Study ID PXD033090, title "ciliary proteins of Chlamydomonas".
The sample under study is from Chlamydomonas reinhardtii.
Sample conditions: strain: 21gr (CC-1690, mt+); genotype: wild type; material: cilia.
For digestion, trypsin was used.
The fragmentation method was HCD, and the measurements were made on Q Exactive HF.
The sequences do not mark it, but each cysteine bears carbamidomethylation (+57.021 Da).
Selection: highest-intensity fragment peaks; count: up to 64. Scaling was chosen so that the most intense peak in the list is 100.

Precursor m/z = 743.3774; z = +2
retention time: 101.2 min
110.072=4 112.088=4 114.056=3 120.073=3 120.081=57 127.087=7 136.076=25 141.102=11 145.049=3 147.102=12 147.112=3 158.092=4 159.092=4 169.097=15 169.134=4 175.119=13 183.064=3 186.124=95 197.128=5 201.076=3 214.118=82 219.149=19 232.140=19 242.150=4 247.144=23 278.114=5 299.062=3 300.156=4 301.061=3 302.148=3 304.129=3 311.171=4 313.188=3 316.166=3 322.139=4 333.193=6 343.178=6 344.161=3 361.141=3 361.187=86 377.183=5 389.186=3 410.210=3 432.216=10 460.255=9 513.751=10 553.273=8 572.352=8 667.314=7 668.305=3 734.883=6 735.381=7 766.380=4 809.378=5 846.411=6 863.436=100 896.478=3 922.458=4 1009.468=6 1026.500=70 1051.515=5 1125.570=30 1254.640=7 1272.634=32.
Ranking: {"NVFVYPVNSYAGR": "99%"}
Mods: none
Molecular formula: C69H100N18O19
Theoretical neutral mass: 1484.7412 Da
Precursor mass error: -0.6 ppm
Matched intensity: 81%
Neutral mass: 1484.740 Da
Annotated peaks: 112.09 is Imm-R-17, 120.08 is Imm-F, 136.08 is Imm-Y, 158.09 is y(1)-17, 169.13 is int(PV-28), 175.12 is y(1), 186.12 is a(2), 197.13 is int(PV), 214.12 is b(2), 219.15 is int(VF-28), 232.14 is y(2), 247.14 is int(VF), 304.13 is int(SYA-18), 311.17 is int(PVN), 322.14 is int(SYA), 333.19 is a(3), 343.18 is b(3)-18, 344.16 is b(3)-17, 361.19 is b(3), 410.21 is int(FVY), 460.26 is b(4), 513.75 is y(9)^2, 553.27 is y(5), 667.31 is y(6), 766.38 is y(7), 846.41 is y(8)-17, 863.44 is y(8), 1009.47 is y(9)-17, 1026.50 is y(9), 1125.57 is y(10), 1272.63 is y(11)